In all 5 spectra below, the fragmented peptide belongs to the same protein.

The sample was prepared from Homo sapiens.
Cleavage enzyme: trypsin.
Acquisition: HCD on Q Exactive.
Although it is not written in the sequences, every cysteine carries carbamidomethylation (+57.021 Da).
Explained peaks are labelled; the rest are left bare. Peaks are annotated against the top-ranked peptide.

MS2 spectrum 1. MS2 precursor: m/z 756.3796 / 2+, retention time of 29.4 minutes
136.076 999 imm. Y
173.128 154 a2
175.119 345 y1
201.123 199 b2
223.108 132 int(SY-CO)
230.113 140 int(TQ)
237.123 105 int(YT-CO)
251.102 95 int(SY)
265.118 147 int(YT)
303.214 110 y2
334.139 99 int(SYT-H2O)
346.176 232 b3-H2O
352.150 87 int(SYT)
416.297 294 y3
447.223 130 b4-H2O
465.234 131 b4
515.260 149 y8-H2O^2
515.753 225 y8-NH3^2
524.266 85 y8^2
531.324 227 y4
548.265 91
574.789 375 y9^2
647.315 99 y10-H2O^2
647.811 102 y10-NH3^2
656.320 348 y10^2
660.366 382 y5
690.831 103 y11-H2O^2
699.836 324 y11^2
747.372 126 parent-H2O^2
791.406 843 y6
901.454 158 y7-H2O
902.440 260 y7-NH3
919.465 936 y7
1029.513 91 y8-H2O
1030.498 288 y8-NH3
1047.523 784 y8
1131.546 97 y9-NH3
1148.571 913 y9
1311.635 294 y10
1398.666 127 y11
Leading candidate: LSYTQQMEDLKR (prob. 99%)

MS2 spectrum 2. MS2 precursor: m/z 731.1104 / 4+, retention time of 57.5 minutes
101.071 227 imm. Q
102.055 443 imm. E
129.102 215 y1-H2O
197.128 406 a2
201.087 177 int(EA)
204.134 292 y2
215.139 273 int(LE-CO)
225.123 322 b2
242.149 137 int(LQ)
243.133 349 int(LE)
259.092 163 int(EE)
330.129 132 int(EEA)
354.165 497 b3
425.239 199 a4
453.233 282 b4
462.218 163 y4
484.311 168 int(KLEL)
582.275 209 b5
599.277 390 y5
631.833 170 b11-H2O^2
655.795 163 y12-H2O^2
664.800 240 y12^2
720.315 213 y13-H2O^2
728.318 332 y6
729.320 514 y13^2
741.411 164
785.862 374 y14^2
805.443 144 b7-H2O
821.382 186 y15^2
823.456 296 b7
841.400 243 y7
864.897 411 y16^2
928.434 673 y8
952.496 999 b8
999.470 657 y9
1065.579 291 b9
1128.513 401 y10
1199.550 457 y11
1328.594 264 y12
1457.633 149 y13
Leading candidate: (pyro)-QLEVEKLELQSALEEAEASLEHEEGK (prob. 99%)

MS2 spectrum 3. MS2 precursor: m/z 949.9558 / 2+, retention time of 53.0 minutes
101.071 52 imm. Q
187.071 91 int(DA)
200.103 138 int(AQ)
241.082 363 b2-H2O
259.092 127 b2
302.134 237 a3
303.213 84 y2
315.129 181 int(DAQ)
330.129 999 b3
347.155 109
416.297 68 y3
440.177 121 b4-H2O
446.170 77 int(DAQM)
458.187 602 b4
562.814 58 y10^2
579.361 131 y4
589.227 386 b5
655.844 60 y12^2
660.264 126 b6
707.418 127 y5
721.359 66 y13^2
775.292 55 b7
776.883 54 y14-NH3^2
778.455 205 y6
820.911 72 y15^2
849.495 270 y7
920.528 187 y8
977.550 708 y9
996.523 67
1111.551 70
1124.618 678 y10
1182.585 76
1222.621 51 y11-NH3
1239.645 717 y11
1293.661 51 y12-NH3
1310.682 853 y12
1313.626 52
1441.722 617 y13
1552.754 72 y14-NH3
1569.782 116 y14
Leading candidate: (ac)-TDAQMADFGAAAQYLRK (prob. 99%)

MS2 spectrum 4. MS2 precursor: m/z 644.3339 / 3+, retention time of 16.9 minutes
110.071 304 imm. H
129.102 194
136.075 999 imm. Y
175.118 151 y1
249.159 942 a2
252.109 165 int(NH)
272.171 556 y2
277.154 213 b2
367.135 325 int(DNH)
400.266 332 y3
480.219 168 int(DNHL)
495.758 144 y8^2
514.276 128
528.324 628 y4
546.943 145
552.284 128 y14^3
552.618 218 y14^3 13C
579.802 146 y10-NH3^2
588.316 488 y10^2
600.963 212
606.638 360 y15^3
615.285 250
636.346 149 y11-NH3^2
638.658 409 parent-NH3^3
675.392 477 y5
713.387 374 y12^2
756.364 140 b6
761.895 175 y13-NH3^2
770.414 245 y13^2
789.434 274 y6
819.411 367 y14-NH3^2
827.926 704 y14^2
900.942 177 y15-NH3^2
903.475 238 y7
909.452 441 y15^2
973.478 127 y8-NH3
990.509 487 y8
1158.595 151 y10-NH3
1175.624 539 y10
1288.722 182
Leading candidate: LYDNHLGKSNNFQKPR (prob. 99%)

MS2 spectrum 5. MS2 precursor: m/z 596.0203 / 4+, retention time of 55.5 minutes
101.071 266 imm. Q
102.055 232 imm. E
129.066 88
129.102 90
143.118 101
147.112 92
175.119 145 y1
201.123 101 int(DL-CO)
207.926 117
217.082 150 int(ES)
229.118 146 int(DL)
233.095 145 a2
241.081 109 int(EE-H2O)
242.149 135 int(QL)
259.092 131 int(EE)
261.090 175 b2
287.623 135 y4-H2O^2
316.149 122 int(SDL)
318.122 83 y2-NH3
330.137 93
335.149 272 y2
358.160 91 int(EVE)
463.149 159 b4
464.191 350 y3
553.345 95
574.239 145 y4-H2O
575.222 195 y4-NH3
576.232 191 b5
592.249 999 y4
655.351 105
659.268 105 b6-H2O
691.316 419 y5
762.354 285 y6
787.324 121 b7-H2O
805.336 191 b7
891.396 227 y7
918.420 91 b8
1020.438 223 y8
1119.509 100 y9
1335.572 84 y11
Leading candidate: MESDLTQLQSEVEEAVQECR (prob. 99%)

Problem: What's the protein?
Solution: Myosin-6 (MYH6, P13533).